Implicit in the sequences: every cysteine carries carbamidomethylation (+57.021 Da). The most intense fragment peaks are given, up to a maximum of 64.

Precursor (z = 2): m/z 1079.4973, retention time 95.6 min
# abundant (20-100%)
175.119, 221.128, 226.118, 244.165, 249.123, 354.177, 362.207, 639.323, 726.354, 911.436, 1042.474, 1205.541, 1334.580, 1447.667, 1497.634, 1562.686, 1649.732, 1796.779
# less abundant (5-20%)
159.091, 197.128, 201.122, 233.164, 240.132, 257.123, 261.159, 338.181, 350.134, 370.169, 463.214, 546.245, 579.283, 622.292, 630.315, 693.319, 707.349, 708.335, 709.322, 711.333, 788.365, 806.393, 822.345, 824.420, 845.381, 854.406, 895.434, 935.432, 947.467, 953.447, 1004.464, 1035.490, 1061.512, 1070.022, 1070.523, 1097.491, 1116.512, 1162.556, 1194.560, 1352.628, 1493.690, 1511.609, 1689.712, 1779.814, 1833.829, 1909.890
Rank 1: TFIFSDLEYMGQSPGFYR
Posterior probability: 99%
Alternatives: none in contention
Theoretical neutral mass: 2156.9877 Da; Intensity explained: 71%; Bond coverage: 14 of 17; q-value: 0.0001; Order not fixed by the main ion series: T1-F2, P14-F16
Fragment annotation: 175.119 -> y1 | 338.181 -> y2 | 639.323 -> y5 | 726.354 -> y6 | 854.406 -> y7 | 911.436 -> y8 | 1042.474 -> y9 | 1205.541 -> y10 | 1334.580 -> y11 | 1447.667 -> y12 | 1562.686 -> y13 | 1649.732 -> y14 | 1796.779 -> y15 | 1909.890 -> y16 | 249.123 -> b2 | 362.207 -> b3 | 711.333 -> b6 | 824.420 -> b7 | 953.447 -> b8 | 1116.512 -> b9 | 622.292 -> y5-NH3 | 708.335 -> y6-H2O | 709.322 -> y6-NH3 | 693.319 -> b6-H2O | 221.128 -> a2 | 233.164 -> internal-FI-CO | 261.159 -> internal-FI | 350.134 -> internal-FSD | 370.169 -> internal-GQSP | 463.214 -> internal-IFSD

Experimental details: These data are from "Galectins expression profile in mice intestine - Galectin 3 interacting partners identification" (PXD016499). The sample originates from Mus musculus. Recorded for this sample: strain: C57BL/6; material: jejunum enterocytes. Peptides were produced with trypsin as the protease. Precursors were fragmented using HCD.